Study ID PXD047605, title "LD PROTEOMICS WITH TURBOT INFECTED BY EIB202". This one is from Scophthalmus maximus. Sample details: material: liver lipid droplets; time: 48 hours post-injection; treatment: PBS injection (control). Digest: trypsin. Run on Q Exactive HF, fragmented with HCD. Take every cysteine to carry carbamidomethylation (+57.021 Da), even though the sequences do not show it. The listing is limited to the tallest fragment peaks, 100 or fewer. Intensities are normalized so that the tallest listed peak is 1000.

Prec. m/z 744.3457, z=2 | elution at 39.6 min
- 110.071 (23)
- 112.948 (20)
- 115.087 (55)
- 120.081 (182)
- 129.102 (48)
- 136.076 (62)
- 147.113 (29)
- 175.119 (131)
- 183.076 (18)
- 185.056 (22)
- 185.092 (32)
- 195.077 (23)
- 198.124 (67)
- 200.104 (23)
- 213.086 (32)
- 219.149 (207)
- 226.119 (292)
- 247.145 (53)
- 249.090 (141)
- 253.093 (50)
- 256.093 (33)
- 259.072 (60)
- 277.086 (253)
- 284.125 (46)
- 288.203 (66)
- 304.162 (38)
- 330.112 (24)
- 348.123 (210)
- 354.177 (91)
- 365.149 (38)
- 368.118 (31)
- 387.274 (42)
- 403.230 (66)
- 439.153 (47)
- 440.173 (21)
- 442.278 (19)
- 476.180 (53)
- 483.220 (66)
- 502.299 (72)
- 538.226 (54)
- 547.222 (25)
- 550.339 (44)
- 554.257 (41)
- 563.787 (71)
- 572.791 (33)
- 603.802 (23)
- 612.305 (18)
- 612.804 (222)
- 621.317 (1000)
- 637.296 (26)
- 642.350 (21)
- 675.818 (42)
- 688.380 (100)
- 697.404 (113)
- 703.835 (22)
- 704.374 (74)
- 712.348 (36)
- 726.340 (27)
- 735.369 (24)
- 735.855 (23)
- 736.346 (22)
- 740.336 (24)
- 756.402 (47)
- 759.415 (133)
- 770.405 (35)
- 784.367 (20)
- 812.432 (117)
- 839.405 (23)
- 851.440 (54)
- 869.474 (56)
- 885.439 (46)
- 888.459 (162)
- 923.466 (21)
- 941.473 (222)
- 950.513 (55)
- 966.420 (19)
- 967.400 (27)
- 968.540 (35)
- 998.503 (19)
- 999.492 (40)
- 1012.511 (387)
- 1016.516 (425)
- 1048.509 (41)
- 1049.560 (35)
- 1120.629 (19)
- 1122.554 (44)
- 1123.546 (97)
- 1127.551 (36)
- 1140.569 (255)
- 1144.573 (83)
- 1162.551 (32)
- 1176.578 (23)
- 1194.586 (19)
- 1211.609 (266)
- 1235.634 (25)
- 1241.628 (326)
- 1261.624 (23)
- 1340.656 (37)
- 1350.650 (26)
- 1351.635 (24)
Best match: M(+15.99)EAQAEDFYVLR
Match probability: 0.99
Also possible: n/a
Molecular formula: C65H98N16O22S | Theoretical neutral mass: 1486.6762 Da | Error: +0.4 ppm | Measured neutral mass: 1486.677 Da | Residues whose order the peaks leave open: none
What each peak is: 120.081 immonium F | 136.076 immonium Y | 175.119 y1 | 213.086 b2-CH4SO | 249.090 a2 | 259.072 b2-H2O | 277.086 b2 | 284.125 b3-CH4SO | 288.203 y2 | 330.112 b3-H2O | 348.123 b3 | 387.274 y3 | 476.180 b4 | 483.220 b5-CH4SO | 547.222 b5 | 550.339 y4 | 697.404 y5 | 712.348 prec-CH4SO++ | 812.432 y6 | 923.466 y7-H2O | 941.473 y7 | 1012.511 y8 | 1122.554 y9-H2O | 1123.546 y9-NH3 | 1140.569 y9 | 1194.586 y10-NH3 | 1211.609 y10 | 1340.656 y11